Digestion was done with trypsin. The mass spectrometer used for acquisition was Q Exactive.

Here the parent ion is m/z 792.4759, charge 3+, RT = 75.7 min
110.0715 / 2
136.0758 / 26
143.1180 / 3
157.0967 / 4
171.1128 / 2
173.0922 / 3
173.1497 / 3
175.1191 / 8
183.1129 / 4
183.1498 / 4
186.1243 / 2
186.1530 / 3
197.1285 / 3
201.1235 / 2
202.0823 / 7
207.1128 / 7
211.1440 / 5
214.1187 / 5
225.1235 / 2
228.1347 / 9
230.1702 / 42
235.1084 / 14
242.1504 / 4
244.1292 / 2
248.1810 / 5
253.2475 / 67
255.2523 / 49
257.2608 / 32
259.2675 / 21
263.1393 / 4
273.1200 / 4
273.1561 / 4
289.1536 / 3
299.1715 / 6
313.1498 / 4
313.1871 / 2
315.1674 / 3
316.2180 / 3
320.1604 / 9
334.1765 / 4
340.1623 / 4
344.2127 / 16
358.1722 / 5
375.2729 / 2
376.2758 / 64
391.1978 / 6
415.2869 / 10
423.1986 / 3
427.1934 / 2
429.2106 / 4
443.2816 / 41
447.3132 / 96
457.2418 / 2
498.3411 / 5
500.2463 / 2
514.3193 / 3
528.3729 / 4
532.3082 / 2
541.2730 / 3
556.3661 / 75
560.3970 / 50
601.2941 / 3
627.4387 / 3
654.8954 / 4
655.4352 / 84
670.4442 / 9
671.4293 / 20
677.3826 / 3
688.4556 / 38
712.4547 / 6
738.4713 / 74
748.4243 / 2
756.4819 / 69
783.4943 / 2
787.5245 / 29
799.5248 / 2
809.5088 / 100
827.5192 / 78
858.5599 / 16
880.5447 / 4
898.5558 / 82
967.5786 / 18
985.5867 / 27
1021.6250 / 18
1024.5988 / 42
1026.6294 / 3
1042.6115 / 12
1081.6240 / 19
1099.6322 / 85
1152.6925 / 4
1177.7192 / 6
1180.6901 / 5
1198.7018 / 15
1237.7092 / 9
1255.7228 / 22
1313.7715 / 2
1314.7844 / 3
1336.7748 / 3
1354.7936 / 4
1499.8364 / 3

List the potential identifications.
[TMT6plex]-NVLVTAASGGVGVYAVQLAK[TMT6plex]
Match probability: 0.99
Competing matches: nothing close

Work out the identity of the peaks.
{"136.0758": "imm. Y", "143.1180": "internal AV-CO", "157.0967": "internal GV", "171.1128": "internal AV", "173.0922": "internal TA", "183.1129": "internal VT-H2O", "201.1235": "internal VT", "202.0823": "internal SGG", "207.1128": "internal YA-CO", "214.1187": "internal GGV", "228.1347": "internal VQ", "230.1702": "whole tag", "235.1084": "internal YA", "242.1504": "internal QL", "244.1292": "internal TAA", "263.1393": "internal VY", "273.1200": "internal ASGG", "299.1715": "internal AVQ", "313.1871": "internal QLA", "316.2180": "a1", "320.1604": "internal GVY", "334.1765": "internal VYA", "344.2127": "b1", "376.2758": "y1", "391.1978": "internal GVYA", "415.2869": "a2", "443.2816": "b2", "447.3132": "y2", "528.3729": "a3", "556.3661": "b3", "560.3970": "y3", "627.4387": "a4", "655.4352": "b4", "670.4442": "y4-H2O", "671.4293": "y4-NH3", "688.4556": "y4", "738.4713": "b5-H2O", "756.4819": "b5", "787.5245": "y5", "799.5248": "a6", "809.5088": "b6-H2O", "827.5192": "b6", "858.5599": "y6", "880.5447": "b7-H2O", "898.5558": "b7", "967.5786": "b8-H2O", "985.5867": "b8", "1021.6250": "y7", "1024.5988": "b9-H2O", "1042.6115": "b9", "1081.6240": "b10-H2O", "1099.6322": "b10", "1177.7192": "y9", "1180.6901": "b11-H2O", "1198.7018": "b11", "1237.7092": "b12-H2O", "1255.7228": "b12", "1336.7748": "b13-H2O", "1354.7936": "b13", "1499.8364": "b14-H2O"}

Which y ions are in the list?
y1, y2, y3, y4, y5, y6, y7 and y9.

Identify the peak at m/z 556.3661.
It is b3 at m/z 556.3661: the first 3 residues (NVL), charge 1+.